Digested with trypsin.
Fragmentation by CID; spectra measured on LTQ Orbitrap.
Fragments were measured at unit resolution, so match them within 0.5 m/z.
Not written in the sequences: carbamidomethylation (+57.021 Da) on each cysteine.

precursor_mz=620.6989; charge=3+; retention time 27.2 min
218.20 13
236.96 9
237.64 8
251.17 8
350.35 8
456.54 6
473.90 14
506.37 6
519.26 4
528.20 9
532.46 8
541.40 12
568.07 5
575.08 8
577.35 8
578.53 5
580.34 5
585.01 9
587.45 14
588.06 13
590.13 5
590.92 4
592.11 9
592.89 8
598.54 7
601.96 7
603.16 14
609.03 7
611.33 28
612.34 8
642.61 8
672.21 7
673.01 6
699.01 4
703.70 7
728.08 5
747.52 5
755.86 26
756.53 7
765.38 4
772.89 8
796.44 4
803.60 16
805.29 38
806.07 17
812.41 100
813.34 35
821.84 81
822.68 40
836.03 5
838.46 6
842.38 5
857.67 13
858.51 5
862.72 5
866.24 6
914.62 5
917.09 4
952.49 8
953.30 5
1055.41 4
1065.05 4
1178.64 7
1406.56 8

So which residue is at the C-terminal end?
K (lysine).

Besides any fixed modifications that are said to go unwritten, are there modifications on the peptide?
None.

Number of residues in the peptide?
Residues: 16.

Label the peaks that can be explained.
y2 +AK at 218.20 | y9 at 1055.41 | y9 2+ at 528.20 | y14 2+ at 812.41 | b2 +VH at 236.96 | b5 +INI at 577.35 | b7 +VE at 805.29 | b10 2+ +IKR at 601.96 | b14 2+ at 821.84 | b15 2+ +A at 857.67 | y7-H2O at 796.44 | y14-H2O 2+ at 803.60

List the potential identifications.
VHINIVEIKRPDLDAK
Probability: 0.99
Runners-up: none